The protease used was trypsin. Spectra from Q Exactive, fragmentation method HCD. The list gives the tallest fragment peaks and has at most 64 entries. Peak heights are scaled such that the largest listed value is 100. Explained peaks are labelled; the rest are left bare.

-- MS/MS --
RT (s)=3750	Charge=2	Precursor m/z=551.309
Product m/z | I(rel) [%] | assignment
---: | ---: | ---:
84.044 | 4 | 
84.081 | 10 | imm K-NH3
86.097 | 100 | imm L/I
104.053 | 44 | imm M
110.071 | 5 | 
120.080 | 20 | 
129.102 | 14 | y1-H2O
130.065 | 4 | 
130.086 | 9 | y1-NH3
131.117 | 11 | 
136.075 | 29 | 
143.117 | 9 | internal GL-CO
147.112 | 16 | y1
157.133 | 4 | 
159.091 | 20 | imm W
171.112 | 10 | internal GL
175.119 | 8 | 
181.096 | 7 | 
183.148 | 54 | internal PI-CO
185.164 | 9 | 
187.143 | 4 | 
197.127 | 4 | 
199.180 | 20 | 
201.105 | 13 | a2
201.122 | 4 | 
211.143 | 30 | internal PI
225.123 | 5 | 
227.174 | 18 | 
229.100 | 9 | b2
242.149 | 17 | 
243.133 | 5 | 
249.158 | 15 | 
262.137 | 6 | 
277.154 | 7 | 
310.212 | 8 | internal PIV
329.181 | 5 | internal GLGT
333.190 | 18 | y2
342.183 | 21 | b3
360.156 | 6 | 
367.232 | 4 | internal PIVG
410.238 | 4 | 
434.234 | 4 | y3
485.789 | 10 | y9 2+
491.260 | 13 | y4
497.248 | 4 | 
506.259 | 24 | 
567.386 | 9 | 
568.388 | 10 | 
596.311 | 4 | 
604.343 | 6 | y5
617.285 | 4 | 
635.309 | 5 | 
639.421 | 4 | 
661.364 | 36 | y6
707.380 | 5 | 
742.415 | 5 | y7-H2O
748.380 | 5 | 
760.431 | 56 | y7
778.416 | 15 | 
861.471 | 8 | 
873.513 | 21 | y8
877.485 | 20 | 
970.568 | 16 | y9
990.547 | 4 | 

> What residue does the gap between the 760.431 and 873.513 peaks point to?
Peak-to-peak difference 113.082; matches leucine or isoleucine (L/I), residue mass 113.084.

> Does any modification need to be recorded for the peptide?
The answer is no.

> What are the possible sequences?
  MPIVGLGTWK (confidence 0.99)

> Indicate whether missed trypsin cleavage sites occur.
Missed sites: 0.

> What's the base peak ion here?
The peak at m/z 86.097 is the ion imm L/I, which here means the immonium ion of leucine or isoleucine.

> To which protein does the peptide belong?
Aldo-keto reductase family 1 member B10 (AKR1B10, O60218), residues 13 to 22.